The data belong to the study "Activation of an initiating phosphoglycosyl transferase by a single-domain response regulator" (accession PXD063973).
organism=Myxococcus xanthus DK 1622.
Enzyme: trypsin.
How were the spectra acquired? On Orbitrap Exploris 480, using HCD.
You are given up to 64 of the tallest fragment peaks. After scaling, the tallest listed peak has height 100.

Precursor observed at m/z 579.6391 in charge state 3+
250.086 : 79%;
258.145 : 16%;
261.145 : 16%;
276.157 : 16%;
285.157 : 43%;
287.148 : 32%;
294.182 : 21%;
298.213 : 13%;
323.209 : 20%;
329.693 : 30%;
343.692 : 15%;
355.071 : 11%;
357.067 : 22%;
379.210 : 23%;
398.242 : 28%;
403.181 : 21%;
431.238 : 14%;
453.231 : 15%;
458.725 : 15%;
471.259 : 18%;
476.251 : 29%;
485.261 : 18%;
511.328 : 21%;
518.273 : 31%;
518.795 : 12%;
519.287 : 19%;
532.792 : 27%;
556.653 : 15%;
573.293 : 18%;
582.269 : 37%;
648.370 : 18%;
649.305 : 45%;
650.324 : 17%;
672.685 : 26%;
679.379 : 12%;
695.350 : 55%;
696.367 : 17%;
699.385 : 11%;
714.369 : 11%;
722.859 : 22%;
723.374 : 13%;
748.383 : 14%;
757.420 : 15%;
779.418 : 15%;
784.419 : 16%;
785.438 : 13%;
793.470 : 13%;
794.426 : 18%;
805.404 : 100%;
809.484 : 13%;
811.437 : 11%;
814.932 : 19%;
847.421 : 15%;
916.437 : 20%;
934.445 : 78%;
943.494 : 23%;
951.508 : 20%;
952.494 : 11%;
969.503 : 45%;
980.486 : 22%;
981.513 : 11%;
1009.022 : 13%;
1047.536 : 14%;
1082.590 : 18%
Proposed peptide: TYKGPPLGEVLEFMR
Assignment confidence: 0.90
Close rivals: none found
Mods: none
Chemical formula: C80H125N19O22S
Bonds covered: 5 of 14
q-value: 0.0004
Taxon: Myxococcus xanthus
Residues the ladder does not order: T1-L7, G8-E9, F13-R15
Fragment assignments: 379.210 b7^2+ | 453.231 y3 | 582.269 y4 | 695.350 y5 | 757.420 b7 | 794.426 y6 | 943.494 b9 | 980.486 y8
Probably co-isolated: IALPPKPEVYGTIEGVMSHFK/4 at m/z 579.06, with 294.182 y2 | 298.213 b3 | 431.238 y3 | 518.273 y4 | 748.383 y6 | 805.404 y7 | 934.445 y8